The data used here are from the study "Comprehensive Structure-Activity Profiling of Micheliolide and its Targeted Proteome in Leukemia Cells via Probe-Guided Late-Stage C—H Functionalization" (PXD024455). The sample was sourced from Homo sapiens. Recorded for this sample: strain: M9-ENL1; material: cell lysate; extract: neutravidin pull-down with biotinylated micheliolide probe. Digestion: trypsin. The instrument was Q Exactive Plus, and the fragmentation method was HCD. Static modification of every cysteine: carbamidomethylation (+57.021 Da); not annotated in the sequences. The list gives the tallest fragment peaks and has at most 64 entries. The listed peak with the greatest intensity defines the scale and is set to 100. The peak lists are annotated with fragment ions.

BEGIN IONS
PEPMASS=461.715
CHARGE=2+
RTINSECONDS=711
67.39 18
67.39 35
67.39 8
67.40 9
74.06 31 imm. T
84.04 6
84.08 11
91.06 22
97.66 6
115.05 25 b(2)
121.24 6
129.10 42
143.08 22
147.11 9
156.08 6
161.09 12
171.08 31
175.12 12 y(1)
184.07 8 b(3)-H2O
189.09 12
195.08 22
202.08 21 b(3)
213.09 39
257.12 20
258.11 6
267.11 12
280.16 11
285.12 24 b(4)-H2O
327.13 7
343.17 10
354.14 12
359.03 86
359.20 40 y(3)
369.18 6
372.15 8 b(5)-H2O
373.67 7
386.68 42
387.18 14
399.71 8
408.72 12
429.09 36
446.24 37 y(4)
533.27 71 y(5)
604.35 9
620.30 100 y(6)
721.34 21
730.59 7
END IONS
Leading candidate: GGSTSSSPSR (prob. 99%)
Mods: none
Calculated monoisotopic mass: 921.4152 Da
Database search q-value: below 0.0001
From protein: Delta(14)-sterol reductase LBR (LBR, Q14739)
Position in protein: 65-74
Taxon: Homo sapiens
Measured neutral mass: 921.415 Da
Residues whose order the peaks leave open: P8-S9